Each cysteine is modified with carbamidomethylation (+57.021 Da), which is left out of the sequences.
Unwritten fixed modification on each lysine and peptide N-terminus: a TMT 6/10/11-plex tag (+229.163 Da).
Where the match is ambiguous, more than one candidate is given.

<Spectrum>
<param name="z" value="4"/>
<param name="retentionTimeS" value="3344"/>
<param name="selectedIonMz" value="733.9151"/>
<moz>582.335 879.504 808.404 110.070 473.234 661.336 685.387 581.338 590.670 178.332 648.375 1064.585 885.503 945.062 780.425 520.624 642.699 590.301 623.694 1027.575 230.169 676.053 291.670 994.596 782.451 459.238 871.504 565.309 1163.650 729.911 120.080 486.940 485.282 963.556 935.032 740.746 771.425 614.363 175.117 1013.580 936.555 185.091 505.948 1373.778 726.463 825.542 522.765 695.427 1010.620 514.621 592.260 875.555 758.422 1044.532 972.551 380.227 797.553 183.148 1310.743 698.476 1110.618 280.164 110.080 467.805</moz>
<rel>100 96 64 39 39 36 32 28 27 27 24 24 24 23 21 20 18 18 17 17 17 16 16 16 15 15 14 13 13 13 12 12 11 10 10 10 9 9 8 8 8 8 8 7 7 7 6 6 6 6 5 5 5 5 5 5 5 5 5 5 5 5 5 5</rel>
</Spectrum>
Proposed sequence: SSGEAFHVGKTPIVGQPSIPGGPVR
Confidence: very high
Modifications: only the fixed ones | Chemical formula: C126[13C]8H216N34[15N]2O37 | Calculated monoisotopic mass: 2931.6336 Da | Error: -0.8 ppm | Intensity explained: 77% | Protein: Alpha-2-HS-glycoprotein (AHSG, P12763) | Protein positions: 324-348 | Precursor neutral mass: 2931.631 Da | Cleavage: one end was not made by the enzyme
What each peak is:
  110.070 Imm-H
  120.080 Imm-F
  175.117 y1
  185.091 internal PS
  230.169 tag ion
  291.670 y6^2
  473.234 b7^2
  485.282 y5
  486.940 b10^3
  520.624 b11^3
  522.765 b8^2
  565.309 y6-17
  582.335 y6
  590.301 b4
  590.670 b13^3
  623.694 b14^3
  642.699 b15^3
  661.336 b5
  685.387 b16^3
  695.427 y7
  729.911 b10^2
  771.425 b11-18^2
  780.425 b11^2
  782.451 y8
  808.404 b6
  879.504 y9
  885.503 b13^2
  935.032 b14^2
  936.555 y17-17^2
  945.062 y17^2
  963.556 b15^2
  994.596 y18^2
  1027.575 b16^2
  1044.532 b8
  1064.585 y11
  1110.618 b18-18^2
  1163.650 y12
  1373.778 y14

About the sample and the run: The biological material was derived from Homo sapiens. Sample conditions: material: cultured cells. The digest was prepared with trypsin. Instrument used: Orbitrap Fusion Lumos. Fragmentation used: HCD.